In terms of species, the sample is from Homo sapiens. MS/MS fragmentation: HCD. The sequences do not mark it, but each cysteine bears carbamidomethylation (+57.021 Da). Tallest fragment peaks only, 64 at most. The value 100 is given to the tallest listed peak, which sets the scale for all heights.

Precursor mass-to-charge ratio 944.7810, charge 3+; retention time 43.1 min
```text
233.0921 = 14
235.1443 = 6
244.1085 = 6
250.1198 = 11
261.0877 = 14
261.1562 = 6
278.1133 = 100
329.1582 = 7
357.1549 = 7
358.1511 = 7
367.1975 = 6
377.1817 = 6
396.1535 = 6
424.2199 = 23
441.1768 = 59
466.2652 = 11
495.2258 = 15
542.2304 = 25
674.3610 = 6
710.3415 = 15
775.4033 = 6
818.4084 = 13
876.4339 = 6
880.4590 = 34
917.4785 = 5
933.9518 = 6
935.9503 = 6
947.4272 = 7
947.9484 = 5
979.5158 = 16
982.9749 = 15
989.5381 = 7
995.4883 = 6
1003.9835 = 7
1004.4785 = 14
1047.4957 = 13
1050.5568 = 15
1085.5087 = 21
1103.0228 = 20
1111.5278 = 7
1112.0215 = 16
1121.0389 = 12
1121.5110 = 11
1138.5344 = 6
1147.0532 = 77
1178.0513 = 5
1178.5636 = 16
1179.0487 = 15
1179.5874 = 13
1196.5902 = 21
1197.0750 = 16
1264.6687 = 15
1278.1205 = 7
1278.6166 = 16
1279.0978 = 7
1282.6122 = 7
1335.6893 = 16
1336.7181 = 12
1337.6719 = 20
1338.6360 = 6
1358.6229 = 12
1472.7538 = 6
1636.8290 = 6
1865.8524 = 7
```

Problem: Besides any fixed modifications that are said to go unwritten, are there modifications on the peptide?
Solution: No reportable modification.

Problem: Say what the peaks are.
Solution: 250.1198 [a2]; 261.0877 [b2-NH3]; 261.1562 [y2]; 278.1133 [b2]; 377.1817 [internal NYV]; 424.2199 [y3]; 441.1768 [b3]; 674.3610 [y5]; 775.4033 [y6]; 818.4084 [y13^2+]; 982.9749 [y16^2+]; 989.5381 [y8]; 1047.4957 [y17^2+]; 1103.0228 [y18-NH3^2+]; 1111.5278 [y18^2+]; 1112.0215 [y18^2+ isotope]; 1138.5344 [y19-NH3^2+]; 1147.0532 [y19^2+]; 1196.5902 [y20^2+]; 1264.6687 [y10]; 1278.1205 [y21^2+]; 1278.6166 [y21^2+ isotope]; 1335.6893 [y11]; 1472.7538 [y12]; 1865.8524 [y15]

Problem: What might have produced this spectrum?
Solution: YNYVAQEVDDYHAFQTLTHIYNK
Confidence: 99%

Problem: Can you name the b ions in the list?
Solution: b2 and b3.